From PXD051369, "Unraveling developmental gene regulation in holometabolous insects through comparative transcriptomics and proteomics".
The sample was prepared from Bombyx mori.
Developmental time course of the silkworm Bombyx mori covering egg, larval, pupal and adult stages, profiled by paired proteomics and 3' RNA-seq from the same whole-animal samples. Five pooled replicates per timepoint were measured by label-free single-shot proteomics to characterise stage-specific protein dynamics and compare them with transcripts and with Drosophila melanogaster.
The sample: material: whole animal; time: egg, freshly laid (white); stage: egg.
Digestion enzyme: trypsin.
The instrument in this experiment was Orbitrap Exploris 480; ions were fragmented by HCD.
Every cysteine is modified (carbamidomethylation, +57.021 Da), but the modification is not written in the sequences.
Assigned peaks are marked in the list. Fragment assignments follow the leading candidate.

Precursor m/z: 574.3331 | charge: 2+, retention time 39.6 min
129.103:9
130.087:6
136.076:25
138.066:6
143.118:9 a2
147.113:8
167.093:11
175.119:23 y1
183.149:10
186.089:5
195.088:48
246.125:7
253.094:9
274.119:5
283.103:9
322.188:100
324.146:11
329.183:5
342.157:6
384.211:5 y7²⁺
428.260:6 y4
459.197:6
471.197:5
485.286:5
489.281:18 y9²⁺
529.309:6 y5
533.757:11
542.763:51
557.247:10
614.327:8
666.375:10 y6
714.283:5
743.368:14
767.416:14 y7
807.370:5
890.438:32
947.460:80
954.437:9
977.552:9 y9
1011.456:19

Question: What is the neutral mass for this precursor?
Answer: M = (m/z − 1.00728) × 2 = 1146.652 Da.

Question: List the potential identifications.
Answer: {"AVPITHTGPVR": "99%"}
Probable second peptide in the scan: HGFEENLM(ox)R, charge 2, m/z 574.76; its peaks: b2 195.088, b3 342.157, b4 471.197, b6 714.283, y6 807.370, y7 954.437, y8 1011.456